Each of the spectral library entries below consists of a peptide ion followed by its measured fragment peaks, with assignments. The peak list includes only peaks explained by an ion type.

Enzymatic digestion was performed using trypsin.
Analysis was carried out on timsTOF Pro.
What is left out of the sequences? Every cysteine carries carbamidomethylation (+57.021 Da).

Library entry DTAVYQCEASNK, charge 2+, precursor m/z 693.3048
270.110	29 <b3-18>;
288.117	54 <b3>;
387.188	13 <b4>;
391.193	8 <VYQ internal>;
419.222	52 <y4>;
452.156	14 <YQC internal>;
500.215	28 <y8(2+)>;
548.265	19 <y5>;
708.293	100 <y6>;
818.345	14 <y7-18>;
836.358	57 <y7>;
999.415	87 <y8>;
1098.484	31 <y9>;
1169.519	7 <y10>
Posterior probability: 0.99

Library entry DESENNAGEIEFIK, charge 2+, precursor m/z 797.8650
217.079	8 <a2>;
260.193	8 <y2>;
314.096	14 <b3-18>;
332.103	7 <b3>;
407.263	31 <y3>;
536.305	24 <y4>;
547.201	13 <a5>;
575.198	14 <b5>;
649.390	29 <y5>;
666.817	49 <y12-18(2+)>;
675.835	13 <y12(2+)>;
742.266	7 <b7-18>;
760.271	17 <b7>;
778.436	16 <y6>;
835.451	100 <y7>;
888.483	7 <y8-18>;
906.495	84 <y8>;
1020.535	24 <y9>;
1059.426	8 <b10>;
1117.548	9 <y10-17>;
1134.580	29 <y10>;
1350.655	14 <y12>;
1351.661	19 <y12 iso1>
Posterior probability: 0.99